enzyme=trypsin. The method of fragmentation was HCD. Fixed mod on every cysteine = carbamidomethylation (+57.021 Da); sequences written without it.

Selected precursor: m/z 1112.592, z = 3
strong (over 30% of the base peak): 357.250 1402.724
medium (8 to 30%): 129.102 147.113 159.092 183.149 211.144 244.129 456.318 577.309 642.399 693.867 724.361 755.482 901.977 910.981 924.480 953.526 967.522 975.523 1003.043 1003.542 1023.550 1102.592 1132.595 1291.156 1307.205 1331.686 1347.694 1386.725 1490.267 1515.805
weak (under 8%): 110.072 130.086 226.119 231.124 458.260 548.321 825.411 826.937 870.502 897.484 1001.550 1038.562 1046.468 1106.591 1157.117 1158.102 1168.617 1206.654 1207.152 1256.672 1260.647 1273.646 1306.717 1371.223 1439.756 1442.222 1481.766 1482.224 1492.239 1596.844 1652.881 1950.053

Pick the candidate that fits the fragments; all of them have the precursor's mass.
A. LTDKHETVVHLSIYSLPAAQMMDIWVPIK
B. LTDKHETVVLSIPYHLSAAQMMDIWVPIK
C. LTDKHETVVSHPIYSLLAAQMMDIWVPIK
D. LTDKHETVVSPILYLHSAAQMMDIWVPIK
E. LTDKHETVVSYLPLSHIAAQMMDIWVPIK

Result: E, LTDKHETVVSYLPLSHIAAQMMDIWVPIK. Matched ions (b and y): 28 for A, 29 for B, 30 for C, 29 for D and 37 for E.

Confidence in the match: very high
Peak annotations:
- 357.250: y3
- 1402.724: y12
- 1386.725: b12
- 1490.267: b26 2+
- 967.522: b17 2+
- 1003.542: b18 2+ M+1
- 577.309: b5-H2O
- 975.523: y17 2+
- 910.981: b16 2+
- 456.318: y4
- 1331.686: y11
- 183.149: internal LP-CO
- 147.113: y1
- 1003.043: b18 2+
- 724.361: b6
- 1291.156: b23 2+
- 1515.805: y13
- 1347.694: b24 2+
- 211.144: internal LP
- 901.977: b16-H2O 2+
- 924.480: b8
- 159.092: immonium W
- 1023.550: b9
- 129.102: y1-H2O
- 244.129: internal DK
- 1132.595: y9
- 755.482: y6
- 642.399: y5
- 1102.592: b20 2+
- 693.867: b12 2+
- 1260.647: y10
- 1038.562: b19 2+
- 1106.591: parent-H2O 3+
- 1439.756: y25 2+
- 458.260: b4
- 1207.152: y21 2+ M+1
- 110.072: immonium H
- 1273.646: b11
- 1950.053: y17
- 1371.223: y24 2+
- 825.411: b7
- 1001.550: y8
- 1306.717: y23 2+
- 1157.117: y20 2+
- 826.937: y14 2+
- 1652.881: y14
- 870.502: y7
- 130.086: y1-NH3
- 548.321: internal PLSHI
- 1206.654: y21 2+